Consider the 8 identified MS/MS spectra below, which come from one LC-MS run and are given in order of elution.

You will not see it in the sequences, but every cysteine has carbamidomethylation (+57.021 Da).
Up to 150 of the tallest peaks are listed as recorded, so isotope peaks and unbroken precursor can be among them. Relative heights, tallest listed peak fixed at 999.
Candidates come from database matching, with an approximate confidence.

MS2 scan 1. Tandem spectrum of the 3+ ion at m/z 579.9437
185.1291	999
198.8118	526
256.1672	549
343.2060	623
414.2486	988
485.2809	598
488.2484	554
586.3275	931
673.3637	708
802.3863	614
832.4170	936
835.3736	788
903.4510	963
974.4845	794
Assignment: RYAGQGSDTESTAAAPR (good)
Share of listed intensity explained: 53%; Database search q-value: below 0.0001; Source protein: Replication protein, putative (Pden_2912, A1B652); Order not shown by the fragments: R1-D8, T9-E10, A15-R17
Matched peaks:
343.2060: y3
414.2486: y4
485.2809: y5
586.3275: y6
673.3637: y7
903.4510: y9
835.3736: b8

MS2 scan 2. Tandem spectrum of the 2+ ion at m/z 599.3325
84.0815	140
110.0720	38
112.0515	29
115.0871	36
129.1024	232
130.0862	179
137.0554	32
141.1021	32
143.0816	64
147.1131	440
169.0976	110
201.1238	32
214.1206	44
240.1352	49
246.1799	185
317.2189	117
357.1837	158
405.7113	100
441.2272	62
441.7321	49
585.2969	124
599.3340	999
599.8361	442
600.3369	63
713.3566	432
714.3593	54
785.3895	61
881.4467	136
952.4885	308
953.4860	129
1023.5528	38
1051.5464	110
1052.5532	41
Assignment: RVEAEQPAAVK (firm)
Share of listed intensity explained: 95%; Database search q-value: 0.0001; Source protein: Mandelate racemase/muconate lactonizing enzyme, C-terminal domain protein (Pden_0244, A1AYL4); Order not shown by the fragments: R1-E5
Matched peaks:
147.1131: y1
246.1799: y2
317.2189: y3
585.2969: b5
713.3566: b6
357.1837: b6 2+
405.7113: b7 2+
881.4467: b8
441.2272: b8 2+
952.4885: b9
1051.5464: b10
129.1024: y1-H2O
130.0862: y1-NH3
1023.5528: y10-H2O
599.3340: p 2+
115.0871: AA-CO internal
141.1021: PA-CO internal
143.0816: AA internal
169.0976: PA internal
240.1352: PAA internal
84.0815: Imm-K-NH3
441.7321: b8 2+ iso1
599.8361: p 2+ iso1
600.3369: p 2+ iso2
714.3593: b6 iso1
953.4860: b9 iso1
1052.5532: b10 iso1

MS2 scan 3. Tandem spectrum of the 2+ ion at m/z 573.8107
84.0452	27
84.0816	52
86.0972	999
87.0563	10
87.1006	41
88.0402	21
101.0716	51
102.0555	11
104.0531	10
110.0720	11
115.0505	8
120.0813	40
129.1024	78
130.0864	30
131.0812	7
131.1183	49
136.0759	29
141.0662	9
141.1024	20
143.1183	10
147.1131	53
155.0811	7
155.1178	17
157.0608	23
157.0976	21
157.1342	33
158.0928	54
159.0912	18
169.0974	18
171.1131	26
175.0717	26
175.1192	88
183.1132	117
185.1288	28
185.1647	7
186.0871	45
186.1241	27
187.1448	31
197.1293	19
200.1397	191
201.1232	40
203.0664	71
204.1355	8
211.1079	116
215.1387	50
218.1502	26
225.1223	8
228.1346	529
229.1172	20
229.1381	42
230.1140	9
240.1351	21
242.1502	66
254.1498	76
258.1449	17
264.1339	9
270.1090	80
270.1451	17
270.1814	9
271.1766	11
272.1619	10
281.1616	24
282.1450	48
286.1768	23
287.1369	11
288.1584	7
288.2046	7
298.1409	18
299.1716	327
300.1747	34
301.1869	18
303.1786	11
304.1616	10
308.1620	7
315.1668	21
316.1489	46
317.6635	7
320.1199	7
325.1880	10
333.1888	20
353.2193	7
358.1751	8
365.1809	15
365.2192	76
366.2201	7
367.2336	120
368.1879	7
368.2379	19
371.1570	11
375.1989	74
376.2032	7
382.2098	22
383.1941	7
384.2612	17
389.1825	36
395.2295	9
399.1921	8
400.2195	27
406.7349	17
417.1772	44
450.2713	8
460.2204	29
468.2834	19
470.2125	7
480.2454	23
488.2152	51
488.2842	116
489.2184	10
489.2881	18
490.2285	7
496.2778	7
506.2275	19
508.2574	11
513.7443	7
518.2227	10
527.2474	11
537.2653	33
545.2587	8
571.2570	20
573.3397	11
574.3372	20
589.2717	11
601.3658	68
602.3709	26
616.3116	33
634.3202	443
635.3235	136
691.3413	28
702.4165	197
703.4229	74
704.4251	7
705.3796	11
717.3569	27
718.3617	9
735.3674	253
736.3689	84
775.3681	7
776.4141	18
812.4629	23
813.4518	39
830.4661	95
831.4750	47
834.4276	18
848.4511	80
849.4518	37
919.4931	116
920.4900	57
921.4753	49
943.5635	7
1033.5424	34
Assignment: LNALTPGDFAK (firm)
Share of listed intensity explained: 64%; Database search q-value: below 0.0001; Source protein: 5-aminovalerate transaminase (Pden_4414, A1BAD4); Order not shown by the fragments: L1-N2
Matched peaks:
147.1131: y1
218.1502: y2
365.2192: y3
480.2454: y4
537.2653: y5
634.3202: y6
317.6635: y6 2+
735.3674: y7
368.1879: y7 2+
848.4511: y8
919.4931: y9
228.1346: b2
299.1716: b3
129.1024: y1-H2O
130.0864: y1-NH3
201.1232: y2-NH3
616.3116: y6-H2O
717.3569: y7-H2O
211.1079: b2-NH3
281.1616: b3-H2O
282.1450: b3-NH3
395.2295: b4-NH3
496.2778: b5-NH3
200.1397: a2
271.1766: a3
155.0811: PG internal
157.1342: AL-CO internal
158.0928: NA-CO internal
185.1288: AL internal
186.0871: NA internal
187.1448: LT-CO internal
197.1293: LT-H2O internal
215.1387: LT internal
270.1090: PGD internal
286.1768: ALT internal
371.1570: TPGD internal
400.2195: NALT internal
417.1772: PGDF internal
488.2152: PGDFA internal
84.0816: Imm-K-NH3
86.0972: Imm-L/I
87.0563: Imm-N
88.0402: Imm-D
120.0813: Imm-F
87.1006: Imm-L/I iso1
229.1381: b2 iso1
300.1747: b3 iso1
366.2201: y3 iso1
489.2184: PGDFA internal iso1
635.3235: y6 iso1
718.3617: y7-H2O iso1
736.3689: y7 iso1
849.4518: y8 iso1
920.4900: y9 iso1

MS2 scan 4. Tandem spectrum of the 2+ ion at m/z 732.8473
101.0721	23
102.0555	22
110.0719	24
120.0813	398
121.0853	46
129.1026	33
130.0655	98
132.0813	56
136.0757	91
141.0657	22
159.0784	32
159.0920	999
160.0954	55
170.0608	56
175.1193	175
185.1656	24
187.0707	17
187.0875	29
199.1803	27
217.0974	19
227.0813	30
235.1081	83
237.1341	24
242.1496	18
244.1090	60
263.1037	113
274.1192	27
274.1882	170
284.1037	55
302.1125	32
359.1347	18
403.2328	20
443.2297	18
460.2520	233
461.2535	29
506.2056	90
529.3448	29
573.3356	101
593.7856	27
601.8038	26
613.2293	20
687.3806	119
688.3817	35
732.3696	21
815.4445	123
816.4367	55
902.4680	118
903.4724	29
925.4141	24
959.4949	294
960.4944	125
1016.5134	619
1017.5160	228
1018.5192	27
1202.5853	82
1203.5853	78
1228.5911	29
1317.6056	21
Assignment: FDWGGSQNLGEVR (firm)
Share of listed intensity explained: 85%; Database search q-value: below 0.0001; Source protein: Thiol:disulfide interchange protein DsbD N-terminal domain-containing protein (Pden_0437, A1AZ57); Order not shown by the fragments: F1-D2
Matched peaks:
175.1193: y1
274.1882: y2
403.2328: y3
460.2520: y4
573.3356: y5
687.3806: y6
815.4445: y7
902.4680: y8
959.4949: y9
1016.5134: y10
1202.5853: y11
601.8038: y11 2+
263.1037: b2
506.2056: b4
443.2297: y4-NH3
235.1081: a2
159.0784: GE-CO internal
187.0707: GE internal
244.1090: WG internal
274.1192: DW-CO internal
302.1125: DW internal
359.1347: DWG internal
101.0721: Imm-Q
102.0555: Imm-E
120.0813: Imm-F
159.0920: Imm-W
121.0853: Imm-F iso1
160.0954: Imm-W iso1
461.2535: y4 iso1
688.3817: y6 iso1
903.4724: y8 iso1
960.4944: y9 iso1
1017.5160: y10 iso1
1018.5192: y10 iso2
1203.5853: y11 iso1

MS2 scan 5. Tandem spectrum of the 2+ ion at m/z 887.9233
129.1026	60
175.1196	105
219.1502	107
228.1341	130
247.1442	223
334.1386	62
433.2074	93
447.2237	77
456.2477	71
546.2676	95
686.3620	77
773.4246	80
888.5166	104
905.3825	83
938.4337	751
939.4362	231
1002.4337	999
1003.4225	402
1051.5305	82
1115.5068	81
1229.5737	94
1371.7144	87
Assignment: VFADLNLPPM[+15.9949]DAANDR (good)
Share of listed intensity explained: 80%; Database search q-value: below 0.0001; Source protein: ferredoxin--NADP(+) reductase (Pden_0658, A1AZS6); Order not shown by the fragments: V1-F2, A3-D4, L5-N6, P9-D11, A12-D15
Matched peaks:
175.1196: y1
546.2676: y5
905.3825: y8
1002.4337: y9
1115.5068: y10
247.1442: b2
433.2074: b4
773.4246: b7
1229.5737: b11
938.4337: y9-CH4SO
219.1502: a2
228.1341: LN internal
334.1386: FAD internal
447.2237: FADL internal
456.2477: DLNL internal
939.4362: y9-CH4SO iso1

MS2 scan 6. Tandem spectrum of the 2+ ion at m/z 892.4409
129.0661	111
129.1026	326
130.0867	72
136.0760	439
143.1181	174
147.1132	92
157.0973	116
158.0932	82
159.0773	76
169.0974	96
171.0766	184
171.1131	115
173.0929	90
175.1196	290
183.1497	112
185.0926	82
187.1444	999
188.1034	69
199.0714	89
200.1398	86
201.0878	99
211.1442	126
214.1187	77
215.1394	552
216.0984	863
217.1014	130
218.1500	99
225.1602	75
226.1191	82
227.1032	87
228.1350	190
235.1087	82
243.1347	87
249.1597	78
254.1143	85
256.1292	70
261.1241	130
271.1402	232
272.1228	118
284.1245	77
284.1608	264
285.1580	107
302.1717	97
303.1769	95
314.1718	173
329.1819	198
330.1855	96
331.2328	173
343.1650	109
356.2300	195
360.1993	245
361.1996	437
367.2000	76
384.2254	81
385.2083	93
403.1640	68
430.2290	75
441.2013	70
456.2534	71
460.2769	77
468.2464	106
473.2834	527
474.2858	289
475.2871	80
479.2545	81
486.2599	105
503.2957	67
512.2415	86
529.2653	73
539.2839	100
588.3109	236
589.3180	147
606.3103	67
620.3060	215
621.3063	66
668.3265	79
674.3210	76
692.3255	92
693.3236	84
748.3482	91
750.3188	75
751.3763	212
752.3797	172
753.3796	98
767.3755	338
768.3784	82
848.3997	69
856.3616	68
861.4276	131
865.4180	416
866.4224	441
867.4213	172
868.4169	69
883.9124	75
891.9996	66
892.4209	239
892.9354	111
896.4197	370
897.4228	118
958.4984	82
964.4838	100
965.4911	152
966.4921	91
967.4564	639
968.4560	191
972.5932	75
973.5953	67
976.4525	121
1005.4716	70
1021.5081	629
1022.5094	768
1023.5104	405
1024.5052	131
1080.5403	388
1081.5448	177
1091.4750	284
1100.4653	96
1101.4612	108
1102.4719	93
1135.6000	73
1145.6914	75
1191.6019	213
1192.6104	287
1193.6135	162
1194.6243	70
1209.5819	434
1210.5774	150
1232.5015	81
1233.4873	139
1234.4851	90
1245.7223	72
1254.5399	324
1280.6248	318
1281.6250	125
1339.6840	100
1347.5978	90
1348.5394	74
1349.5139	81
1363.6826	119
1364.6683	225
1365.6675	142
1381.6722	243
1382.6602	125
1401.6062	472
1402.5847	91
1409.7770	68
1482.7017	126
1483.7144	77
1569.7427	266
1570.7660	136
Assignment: TLSTTAELAEFCELAK (firm)
Share of listed intensity explained: 29%; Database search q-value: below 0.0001; Source protein: Ribonuclease D (rnd, A1B391); Order not shown by the fragments: T1-L2
Matched peaks:
147.1132: y1
218.1500: y2
331.2328: y3
460.2769: y4
620.3060: y5
767.3755: y6
896.4197: y7
967.4564: y8
1080.5403: y9
1209.5819: y10
1280.6248: y11
1381.6722: y12
1569.7427: y14
215.1394: b2
302.1717: b3
129.1026: y1-H2O
130.0867: y1-NH3
200.1398: y2-H2O
284.1608: b3-H2O
385.2083: b4-H2O
486.2599: b5-H2O
187.1444: a2
314.1718: AEL internal
403.1640: CEL internal
621.3063: y5 iso1
768.3784: y6 iso1
897.4228: y7 iso1
968.4560: y8 iso1
1081.5448: y9 iso1
1210.5774: y10 iso1
1281.6250: y11 iso1
Probably co-isolated: GVGGIFYDDLNTGDWR (2+, m/z 892.91): b2 157.0973, y1 175.1196, b3 214.1187, b4 271.1402, y2 361.1996, b5 384.2254, y7 861.4276, y8 976.4525, y9 1091.4750, y10 1254.5399, y11 1401.6062

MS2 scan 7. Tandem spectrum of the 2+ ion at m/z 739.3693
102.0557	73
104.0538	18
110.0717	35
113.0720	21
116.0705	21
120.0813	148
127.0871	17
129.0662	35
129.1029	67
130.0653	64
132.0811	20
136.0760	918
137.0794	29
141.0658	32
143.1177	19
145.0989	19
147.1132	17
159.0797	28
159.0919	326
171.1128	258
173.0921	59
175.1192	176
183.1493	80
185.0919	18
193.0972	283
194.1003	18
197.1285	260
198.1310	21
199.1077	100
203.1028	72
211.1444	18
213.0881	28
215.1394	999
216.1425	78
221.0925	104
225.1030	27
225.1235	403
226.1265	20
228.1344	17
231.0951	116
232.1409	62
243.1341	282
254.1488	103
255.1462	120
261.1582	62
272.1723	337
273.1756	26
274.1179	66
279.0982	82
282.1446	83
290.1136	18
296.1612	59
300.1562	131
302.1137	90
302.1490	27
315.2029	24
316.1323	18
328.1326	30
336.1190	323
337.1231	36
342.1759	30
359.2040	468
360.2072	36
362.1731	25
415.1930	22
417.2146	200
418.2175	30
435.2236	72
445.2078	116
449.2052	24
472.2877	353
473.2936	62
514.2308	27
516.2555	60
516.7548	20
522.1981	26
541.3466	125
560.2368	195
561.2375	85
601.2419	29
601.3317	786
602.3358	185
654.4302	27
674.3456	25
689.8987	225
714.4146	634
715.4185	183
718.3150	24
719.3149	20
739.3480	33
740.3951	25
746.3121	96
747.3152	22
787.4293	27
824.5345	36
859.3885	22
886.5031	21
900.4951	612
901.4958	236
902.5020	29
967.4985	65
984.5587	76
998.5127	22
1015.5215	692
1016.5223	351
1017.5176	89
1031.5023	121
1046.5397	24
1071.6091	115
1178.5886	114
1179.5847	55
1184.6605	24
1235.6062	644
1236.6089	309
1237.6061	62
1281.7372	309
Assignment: ELGYDWIELSPR (firm)
Share of listed intensity explained: 77%; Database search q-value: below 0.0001; Source protein: Xylose isomerase domain protein TIM barrel (Pden_1679, A1B2N2); Order not shown by the fragments: E1-L2
Matched peaks:
175.1192: y1
272.1723: y2
359.2040: y3
472.2877: y4
601.3317: y5
714.4146: y6
900.4951: y7
1015.5215: y8
1178.5886: y9
1235.6062: y10
243.1341: b2
300.1562: b3
255.1462: y2-NH3
342.1759: y3-NH3
225.1235: b2-H2O
282.1446: b3-H2O
445.2078: b4-H2O
560.2368: b5-H2O
746.3121: b6-H2O
102.0557: a1
215.1394: a2
143.1177: LG-CO internal
171.1128: LG internal
185.0919: SP internal
193.0972: GY-CO internal
221.0925: GY internal
274.1179: DW-CO internal
279.0982: YD internal
302.1137: DW internal
336.1190: GYD internal
449.2052: LGYD internal
522.1981: GYDW internal
136.0760: Imm-Y
159.0919: Imm-W
137.0794: Imm-Y iso1
194.1003: GY-CO internal iso1
216.1425: a2 iso1
226.1265: b2-H2O iso1
273.1756: y2 iso1
337.1231: GYD internal iso1
360.2072: y3 iso1
473.2936: y4 iso1
561.2375: b5-H2O iso1
602.3358: y5 iso1
715.4185: y6 iso1
747.3152: b6-H2O iso1
901.4958: y7 iso1
902.5020: y7 iso2
1016.5223: y8 iso1
1017.5176: y8 iso2
1179.5847: y9 iso1
1236.6089: y10 iso1
1237.6061: y10 iso2

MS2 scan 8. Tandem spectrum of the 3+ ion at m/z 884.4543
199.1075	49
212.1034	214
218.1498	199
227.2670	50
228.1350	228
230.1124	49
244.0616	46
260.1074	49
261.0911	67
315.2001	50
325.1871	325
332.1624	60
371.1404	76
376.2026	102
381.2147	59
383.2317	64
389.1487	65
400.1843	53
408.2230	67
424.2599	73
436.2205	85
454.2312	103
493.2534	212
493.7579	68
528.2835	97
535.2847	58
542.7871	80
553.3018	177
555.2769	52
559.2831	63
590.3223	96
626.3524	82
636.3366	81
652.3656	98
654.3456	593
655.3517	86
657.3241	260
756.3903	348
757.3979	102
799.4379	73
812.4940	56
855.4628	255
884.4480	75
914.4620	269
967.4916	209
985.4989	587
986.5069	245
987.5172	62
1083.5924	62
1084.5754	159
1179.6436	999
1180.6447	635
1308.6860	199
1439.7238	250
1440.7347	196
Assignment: TPALGDVPYAVQMEPNLVVEFYAK (good)
Share of listed intensity explained: 87%; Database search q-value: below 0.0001; Source protein: Small ribosomal subunit protein uS4 (rpsD, A1BA23); Order not shown by the fragments: T1-P2, A3-L4, G5-D6, P8-Y9, P15-L17, A23-K24
Matched peaks:
218.1498: y2
381.2147: y3
528.2835: y4
657.3241: y5
756.3903: y6
855.4628: y7
1179.6436: y10
590.3223: y10 2+
1308.6860: y11
1439.7238: y12
199.1075: b2
383.2317: b4
555.2769: b6
654.3456: b7
914.4620: b9
985.4989: b10
1084.5754: b11
636.3366: b7-H2O
967.4916: b10-H2O
626.3524: a7
884.4480: p 3+
212.1034: PN internal
228.1350: VQ internal
260.1074: QM internal
261.0911: ME internal
325.1871: PNL internal
332.1624: PYA internal
371.1404: QME-H2O internal
389.1487: QME internal
454.2312: EPNL internal
553.3018: PALGDV internal
559.2831: PYAVQ internal
652.3656: PNLVVE internal
655.3517: b7 iso1
757.3979: y6 iso1
986.5069: b10 iso1
987.5172: b10 iso2
1180.6447: y10 iso1
1440.7347: y12 iso1

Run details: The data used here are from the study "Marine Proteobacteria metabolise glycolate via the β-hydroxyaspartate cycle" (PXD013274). Organism: Paracoccus denitrificans PD1222. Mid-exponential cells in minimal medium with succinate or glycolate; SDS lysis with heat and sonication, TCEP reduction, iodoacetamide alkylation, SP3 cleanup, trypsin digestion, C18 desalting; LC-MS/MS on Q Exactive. Conditions of this sample: strain: PD1222; material: cells; time: mid-exponential phase; extract: SDS lysate, tryptic peptides (SP3). The digest was prepared with trypsin. Acquisition was done on Q Exactive.